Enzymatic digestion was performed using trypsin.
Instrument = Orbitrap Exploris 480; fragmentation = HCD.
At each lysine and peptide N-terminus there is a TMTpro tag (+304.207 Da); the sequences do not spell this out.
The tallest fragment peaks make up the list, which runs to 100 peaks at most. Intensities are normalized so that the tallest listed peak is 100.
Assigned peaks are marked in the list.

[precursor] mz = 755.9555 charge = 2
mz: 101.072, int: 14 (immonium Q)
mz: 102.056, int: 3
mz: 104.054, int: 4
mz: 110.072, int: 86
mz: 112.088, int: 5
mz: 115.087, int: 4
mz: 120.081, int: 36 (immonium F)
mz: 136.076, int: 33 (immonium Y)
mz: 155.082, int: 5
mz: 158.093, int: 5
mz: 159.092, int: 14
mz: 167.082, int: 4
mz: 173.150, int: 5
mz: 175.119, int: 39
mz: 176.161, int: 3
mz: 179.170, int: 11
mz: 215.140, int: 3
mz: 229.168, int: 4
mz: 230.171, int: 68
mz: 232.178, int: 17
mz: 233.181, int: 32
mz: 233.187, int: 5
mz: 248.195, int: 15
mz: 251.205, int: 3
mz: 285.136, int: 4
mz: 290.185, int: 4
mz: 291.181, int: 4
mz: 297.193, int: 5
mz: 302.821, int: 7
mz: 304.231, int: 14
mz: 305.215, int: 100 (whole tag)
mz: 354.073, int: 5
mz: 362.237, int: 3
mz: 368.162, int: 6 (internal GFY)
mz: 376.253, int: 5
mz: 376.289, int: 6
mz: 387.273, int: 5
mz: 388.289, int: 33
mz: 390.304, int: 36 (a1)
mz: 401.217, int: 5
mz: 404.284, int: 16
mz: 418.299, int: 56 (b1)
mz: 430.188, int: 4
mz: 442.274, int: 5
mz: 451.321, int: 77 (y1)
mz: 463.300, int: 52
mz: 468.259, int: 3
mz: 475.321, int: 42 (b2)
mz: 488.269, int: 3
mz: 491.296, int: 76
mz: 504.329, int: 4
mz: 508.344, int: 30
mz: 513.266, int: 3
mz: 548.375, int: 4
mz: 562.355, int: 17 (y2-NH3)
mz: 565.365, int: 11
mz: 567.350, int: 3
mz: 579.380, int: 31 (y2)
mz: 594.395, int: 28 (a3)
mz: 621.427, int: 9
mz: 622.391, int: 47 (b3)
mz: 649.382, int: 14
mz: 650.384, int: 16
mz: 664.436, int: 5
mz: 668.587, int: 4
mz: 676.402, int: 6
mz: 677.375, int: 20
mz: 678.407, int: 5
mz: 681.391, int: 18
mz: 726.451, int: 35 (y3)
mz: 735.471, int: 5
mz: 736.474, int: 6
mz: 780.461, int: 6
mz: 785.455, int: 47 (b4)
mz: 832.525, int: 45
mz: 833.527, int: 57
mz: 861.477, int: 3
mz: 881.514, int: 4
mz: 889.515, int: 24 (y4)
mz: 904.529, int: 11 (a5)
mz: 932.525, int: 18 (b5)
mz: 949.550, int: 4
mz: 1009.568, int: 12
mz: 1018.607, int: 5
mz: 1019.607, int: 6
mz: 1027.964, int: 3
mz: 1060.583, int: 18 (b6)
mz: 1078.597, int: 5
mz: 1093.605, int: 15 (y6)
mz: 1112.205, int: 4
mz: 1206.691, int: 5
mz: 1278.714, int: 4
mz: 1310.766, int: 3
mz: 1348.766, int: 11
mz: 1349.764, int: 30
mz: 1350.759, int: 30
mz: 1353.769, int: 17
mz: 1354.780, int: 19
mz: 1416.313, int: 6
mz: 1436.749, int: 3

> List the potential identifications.
LGFYFQK - 0.99
Probable second peptide in the scan: WWPGGLGK, charge 2, m/z 754.95; its peaks: y2 (508.344), y3 (621.427), b2 (677.375), y5 (735.471), y6 (832.525), y7 (1018.607)